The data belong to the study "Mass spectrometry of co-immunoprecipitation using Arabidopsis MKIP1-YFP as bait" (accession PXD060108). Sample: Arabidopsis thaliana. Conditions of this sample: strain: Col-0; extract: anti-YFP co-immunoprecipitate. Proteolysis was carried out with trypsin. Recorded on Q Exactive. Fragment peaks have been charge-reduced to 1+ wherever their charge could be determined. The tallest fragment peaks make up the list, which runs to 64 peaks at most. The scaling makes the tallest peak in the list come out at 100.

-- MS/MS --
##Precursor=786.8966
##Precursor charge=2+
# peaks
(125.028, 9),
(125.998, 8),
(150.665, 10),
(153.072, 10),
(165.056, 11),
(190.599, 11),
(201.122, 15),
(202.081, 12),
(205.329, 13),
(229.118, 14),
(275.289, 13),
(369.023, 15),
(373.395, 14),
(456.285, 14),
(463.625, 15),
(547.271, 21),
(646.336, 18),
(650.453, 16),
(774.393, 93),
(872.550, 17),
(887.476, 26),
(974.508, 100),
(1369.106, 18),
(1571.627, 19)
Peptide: DLQNQSLGAVDEGVK
Probability correct: 90%
Runners-up: n/a
PTMs: none
Molecular formula: C65H109N19O26
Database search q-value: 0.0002
Residues the ladder does not order: D1-L2, Q3-Q5, G8-A9, D11-K15
Assigned peaks: a2 at 201.122, b2 at 229.118, y5 at 547.271, y6 at 646.336, y8 at 774.393, y9 at 887.476, y10 at 974.508